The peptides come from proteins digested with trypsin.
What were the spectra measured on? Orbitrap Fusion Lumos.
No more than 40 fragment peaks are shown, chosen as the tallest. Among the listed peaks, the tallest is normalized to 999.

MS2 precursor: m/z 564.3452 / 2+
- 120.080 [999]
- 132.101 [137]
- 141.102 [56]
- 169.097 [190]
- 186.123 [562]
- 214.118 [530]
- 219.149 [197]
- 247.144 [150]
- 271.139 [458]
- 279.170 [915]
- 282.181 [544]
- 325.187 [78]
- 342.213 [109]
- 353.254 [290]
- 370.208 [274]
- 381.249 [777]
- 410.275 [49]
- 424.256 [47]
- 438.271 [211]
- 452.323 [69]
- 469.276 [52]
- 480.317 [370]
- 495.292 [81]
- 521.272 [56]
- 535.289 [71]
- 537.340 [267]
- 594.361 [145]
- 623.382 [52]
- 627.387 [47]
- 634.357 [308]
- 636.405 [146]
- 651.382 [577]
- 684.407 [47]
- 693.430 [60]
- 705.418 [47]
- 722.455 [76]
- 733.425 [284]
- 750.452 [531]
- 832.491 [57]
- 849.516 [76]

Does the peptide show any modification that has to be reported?
No, nothing to report.

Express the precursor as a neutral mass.
1126.676 Da, the result of (m/z minus 1.00728) times 2.

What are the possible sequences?
#1 NVGVPALVVFL 99%

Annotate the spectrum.
- immonium F, 120.080
- y1, 132.101
- internal PA-CO, 141.102
- internal PA, 169.097
- a2, 186.123
- b2, 214.118
- internal VF-CO, 219.149
- internal VF, 247.144
- b3, 271.139
- y2, 279.170
- internal PAL, 282.181
- internal GVPA, 325.187
- a4, 342.213
- b4, 370.208
- internal VPAL, 381.249
- internal PALVV, 480.317
- b6-NH3, 521.272
- a7, 623.382
- internal PALVVF, 627.387
- b7-NH3, 634.357
- b7, 651.382
- a8, 722.455
- b8-NH3, 733.425
- b8, 750.452
- b9-NH3, 832.491
- b9, 849.516

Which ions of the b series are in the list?
b2, b3, b4, b7, b8 and b9.

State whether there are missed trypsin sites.
None present.